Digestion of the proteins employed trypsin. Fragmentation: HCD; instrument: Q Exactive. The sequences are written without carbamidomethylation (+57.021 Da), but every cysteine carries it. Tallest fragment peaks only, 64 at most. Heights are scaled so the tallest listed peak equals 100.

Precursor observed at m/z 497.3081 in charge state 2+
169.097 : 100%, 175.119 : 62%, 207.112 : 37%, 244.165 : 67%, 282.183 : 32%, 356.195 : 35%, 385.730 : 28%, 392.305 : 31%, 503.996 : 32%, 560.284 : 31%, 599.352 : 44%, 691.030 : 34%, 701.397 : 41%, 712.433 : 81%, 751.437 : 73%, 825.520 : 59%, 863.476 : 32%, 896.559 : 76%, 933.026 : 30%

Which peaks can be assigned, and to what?
244.165 [y2]; 599.352 [y5]; 712.433 [y6]; 825.520 [y7]; 896.559 [y8]; 169.097 [b2]; 282.183 [b3]; 356.195 [int IQN]

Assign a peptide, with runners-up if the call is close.
PAIIQNLPK
Est. probability: 99%

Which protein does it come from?
Receptor-like protein kinase FERONIA (LOC104237967, A0A1U7XUC7, Nicotiana sylvestris), residues 724 to 732 (not unique: other genes encoding it, 2).

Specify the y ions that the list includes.
y2, y5, y6, y7 and y8.

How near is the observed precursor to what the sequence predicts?
With a calculated m/z of 497.3082, the error comes to -0.2 ppm.

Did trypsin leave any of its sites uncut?
No site was missed.